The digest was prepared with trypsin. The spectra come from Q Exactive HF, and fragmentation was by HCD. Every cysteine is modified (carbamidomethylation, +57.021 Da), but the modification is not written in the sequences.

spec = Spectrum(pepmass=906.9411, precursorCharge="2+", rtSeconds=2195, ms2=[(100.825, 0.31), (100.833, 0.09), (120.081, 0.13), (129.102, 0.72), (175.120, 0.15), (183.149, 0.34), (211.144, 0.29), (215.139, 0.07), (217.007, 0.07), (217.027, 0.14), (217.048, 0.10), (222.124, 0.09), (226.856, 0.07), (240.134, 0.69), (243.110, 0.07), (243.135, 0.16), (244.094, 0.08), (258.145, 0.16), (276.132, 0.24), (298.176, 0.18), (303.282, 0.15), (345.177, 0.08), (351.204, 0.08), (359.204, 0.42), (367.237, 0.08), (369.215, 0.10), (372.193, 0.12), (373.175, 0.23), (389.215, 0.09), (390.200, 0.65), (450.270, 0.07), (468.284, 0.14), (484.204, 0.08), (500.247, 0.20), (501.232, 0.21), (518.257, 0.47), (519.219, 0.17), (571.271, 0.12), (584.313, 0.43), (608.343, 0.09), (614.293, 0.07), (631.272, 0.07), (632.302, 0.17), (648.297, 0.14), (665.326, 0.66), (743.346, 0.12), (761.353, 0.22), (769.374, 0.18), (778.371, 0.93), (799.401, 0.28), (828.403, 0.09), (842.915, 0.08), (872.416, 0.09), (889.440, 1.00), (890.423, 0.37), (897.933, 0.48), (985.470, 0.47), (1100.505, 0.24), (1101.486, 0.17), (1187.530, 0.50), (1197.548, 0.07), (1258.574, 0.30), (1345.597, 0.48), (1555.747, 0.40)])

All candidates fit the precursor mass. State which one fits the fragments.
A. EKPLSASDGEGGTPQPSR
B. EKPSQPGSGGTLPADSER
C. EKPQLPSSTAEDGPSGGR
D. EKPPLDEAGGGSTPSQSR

Option A. The b and y ions that match come to 14 for A, 4 for B, 4 for C and 4 for D.

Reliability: near certain
Peak assignments: 175.120 y1 | 359.204 y3 | 584.313 y5 | 799.401 y8 | 985.470 y10 | 1100.505 y11 | 1187.530 y12 | 1258.574 y13 | 1345.597 y14 | 1555.747 y16 | 778.371 y16²⁺ | 258.145 b2 | 468.284 b4 | 828.403 b8 | 769.374 y16-H2O²⁺ | 240.134 b2-H2O | 450.270 b4-H2O | 608.343 b6-H2O | 897.933 precursor-H2O²⁺ | 183.149 int(PL-CO) | 211.144 int(PL) | 244.094 int(GEG) | 298.176 int(PLS) | 369.215 int(PLSA) | 571.271 int(PLSASD)